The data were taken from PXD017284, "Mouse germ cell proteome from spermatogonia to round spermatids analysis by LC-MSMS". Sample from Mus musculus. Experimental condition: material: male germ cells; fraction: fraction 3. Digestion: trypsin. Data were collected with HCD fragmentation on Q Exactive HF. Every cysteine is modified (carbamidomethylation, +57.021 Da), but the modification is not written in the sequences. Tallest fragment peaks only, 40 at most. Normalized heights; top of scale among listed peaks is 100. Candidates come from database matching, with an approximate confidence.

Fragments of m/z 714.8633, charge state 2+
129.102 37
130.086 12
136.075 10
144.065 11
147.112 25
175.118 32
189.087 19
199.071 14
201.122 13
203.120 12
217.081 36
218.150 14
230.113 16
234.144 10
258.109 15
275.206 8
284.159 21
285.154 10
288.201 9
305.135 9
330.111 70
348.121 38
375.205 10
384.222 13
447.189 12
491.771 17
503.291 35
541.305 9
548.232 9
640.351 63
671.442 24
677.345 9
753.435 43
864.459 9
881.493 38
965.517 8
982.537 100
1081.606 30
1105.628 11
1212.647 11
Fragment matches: 175.118 (y1), 288.201 (y2), 503.291 (y4), 640.351 (y5), 753.435 (y6), 881.493 (y7), 982.537 (y8), 491.771 (y8(2+)), 1081.606 (y9), 541.305 (y9(2+)), 1212.647 (y10), 217.081 (b2), 348.121 (b3), 447.189 (b4), 548.232 (b5), 864.459 (y7-NH3), 965.517 (y8-NH3), 199.071 (b2-H2O), 330.111 (b3-H2O), 189.087 (a2), 201.122 (int VT), 230.113 (int TQ)
Proposed sequence: DTMVTQLHSQIR - very high
PTMs: none | Chemical formula: C59H101N19O20S | Matched intensity: 71% | Source protein: Hamartin (Tsc1, Q9EP53) | Neutral mass: 1427.712 Da